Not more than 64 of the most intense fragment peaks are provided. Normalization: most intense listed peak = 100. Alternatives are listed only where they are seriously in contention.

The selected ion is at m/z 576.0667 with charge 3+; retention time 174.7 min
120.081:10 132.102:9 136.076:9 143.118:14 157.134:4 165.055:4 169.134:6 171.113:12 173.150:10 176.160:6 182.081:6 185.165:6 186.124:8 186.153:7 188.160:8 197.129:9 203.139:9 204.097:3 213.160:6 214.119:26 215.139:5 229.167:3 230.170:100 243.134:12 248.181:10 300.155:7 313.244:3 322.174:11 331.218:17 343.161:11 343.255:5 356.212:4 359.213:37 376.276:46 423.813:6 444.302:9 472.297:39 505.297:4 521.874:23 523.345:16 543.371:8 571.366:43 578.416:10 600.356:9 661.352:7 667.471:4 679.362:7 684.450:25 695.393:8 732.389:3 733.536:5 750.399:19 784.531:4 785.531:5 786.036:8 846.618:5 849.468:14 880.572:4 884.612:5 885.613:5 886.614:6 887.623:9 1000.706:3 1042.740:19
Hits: {"[+229.1629]-ELVLPVLK[+229.1629]K[+229.1629]": "secure"}
Chemical formula: C74[13C]12H151N14[15N]3O18
Calculated mass: 1725.1737 Da
Precursor error: +2.7 ppm
Cleavages seen: 7 of 8
Observed mass: 1725.178 Da
Order taken from the database: P5-V6
Ion assignments: {"whole tag": 230.17, "a1": 331.22, "b1": 359.21, "y1": 376.28, "y3(2+)": 423.81, "a2": 444.30, "b2": 472.30, "y5(2+)": 521.87, "a3": 543.37, "b3": 571.37, "y6(2+)": 578.42, "int. PVLK[+229.1629]": 667.47, "b4": 684.45, "y2": 733.54, "y3": 846.62, "b6": 880.57, "y5": 1042.74}

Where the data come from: The sample originates from Emiliania huxleyi. Digestion: trypsin. Instrument: Q Exactive HF (fragmentation by HCD).